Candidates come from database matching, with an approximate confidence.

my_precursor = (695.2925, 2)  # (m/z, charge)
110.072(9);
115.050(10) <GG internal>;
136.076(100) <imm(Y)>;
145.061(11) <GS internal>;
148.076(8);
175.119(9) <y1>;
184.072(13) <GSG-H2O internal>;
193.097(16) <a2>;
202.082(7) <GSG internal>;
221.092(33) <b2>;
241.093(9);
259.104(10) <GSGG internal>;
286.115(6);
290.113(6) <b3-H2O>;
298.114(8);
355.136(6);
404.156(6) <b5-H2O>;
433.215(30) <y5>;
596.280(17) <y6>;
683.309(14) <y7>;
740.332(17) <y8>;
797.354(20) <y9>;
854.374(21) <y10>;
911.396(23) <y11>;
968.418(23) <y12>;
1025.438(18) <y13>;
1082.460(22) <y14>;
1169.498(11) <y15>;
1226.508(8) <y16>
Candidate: YGSGGGGGGGSYGGGSR [secure, 99%]
Mods: none
Elemental formula: C55H80N20O23
Monoisotopic mass: 1388.5705 Da
Share of listed intensity explained: 91%
Cleavages seen: 13 of 16
Observed mass: 1388.570 Da

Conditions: Source organism: Rattus norvegicus. Recorded for this sample: method: nanoLC-MS/MS, data-dependent acquisition, label-free. Digestion: trypsin.